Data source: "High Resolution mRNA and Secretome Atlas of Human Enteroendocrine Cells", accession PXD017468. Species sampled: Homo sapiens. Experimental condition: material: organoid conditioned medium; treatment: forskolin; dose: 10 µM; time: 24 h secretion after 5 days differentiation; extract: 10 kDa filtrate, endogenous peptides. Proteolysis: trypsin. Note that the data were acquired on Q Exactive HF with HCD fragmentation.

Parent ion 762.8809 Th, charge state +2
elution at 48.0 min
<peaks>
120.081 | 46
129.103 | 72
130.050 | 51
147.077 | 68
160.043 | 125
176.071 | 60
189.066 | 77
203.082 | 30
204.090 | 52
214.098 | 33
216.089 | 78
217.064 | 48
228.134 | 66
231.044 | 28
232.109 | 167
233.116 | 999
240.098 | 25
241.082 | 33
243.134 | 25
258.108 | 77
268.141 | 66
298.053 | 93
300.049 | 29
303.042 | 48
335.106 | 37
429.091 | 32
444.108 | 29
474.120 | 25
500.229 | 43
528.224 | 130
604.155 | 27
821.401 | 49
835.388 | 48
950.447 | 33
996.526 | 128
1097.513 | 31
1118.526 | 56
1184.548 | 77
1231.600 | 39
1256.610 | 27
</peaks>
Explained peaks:
821.401 y_7+
950.447 y_8+ +E
1097.513 y_9+ +F
1184.548 y_10+ +S
228.134 b_3+ +IGG
120.081 F immonium
Top candidate: IGGLSFETTDESLR
How sure: high
Other candidates: none close
Chemical formula: C65H105N17O25
Error: +0.3 ppm
Bond coverage: 5 of 13
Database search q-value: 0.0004
Cleavage: one end was not made by the enzyme